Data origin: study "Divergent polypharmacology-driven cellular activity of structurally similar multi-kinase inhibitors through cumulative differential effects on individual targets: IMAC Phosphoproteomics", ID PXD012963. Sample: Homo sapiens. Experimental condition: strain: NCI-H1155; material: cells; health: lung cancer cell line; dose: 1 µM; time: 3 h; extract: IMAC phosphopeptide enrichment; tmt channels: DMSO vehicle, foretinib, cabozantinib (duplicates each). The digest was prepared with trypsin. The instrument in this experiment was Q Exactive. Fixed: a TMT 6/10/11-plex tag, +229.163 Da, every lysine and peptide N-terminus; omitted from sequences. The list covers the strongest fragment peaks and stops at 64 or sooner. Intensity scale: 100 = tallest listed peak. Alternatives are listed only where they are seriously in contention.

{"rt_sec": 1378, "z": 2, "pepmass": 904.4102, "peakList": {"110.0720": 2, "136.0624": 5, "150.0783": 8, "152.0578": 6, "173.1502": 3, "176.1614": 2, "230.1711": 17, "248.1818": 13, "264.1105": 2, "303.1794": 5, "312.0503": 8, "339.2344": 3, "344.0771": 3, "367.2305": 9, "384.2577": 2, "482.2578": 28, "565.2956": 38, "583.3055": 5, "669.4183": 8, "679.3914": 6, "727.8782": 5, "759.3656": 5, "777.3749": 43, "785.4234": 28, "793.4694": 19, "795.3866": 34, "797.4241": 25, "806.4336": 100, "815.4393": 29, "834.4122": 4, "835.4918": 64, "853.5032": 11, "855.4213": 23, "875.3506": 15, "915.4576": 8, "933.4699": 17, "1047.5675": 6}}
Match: HDT(ph)PDPS(ph)PLRGAR
Estimated confidence: confident
Alternatives: none
Calculated mass: 1806.8018 Da | Precursor error: +2.2 ppm | Explained intensity: 47% | Species: Homo sapiens | Residues the ladder does not order: T3-D5, P6-S7, P8-R10, G11-R13
Peak identities:
| m/z | ion |
|---|---|
| 110.0720 | immonium H |
| 230.1711 | intact tag |
| 303.1794 | y3 |
| 339.2344 | a1 |
| 367.2305 | b1 |
| 482.2578 | b2 |
| 565.2956 | b3-H3PO4 |
| 669.4183 | y6 |
| 777.3749 | b5-H3PO4 |
| 835.4918 | y8-H3PO4 |
| 855.4213 | precursor-H3PO4++ |
| 875.3506 | b5 |
| 915.4576 | y8-H2O |
| 933.4699 | y8 |
| 1047.5675 | y10-H3PO4 |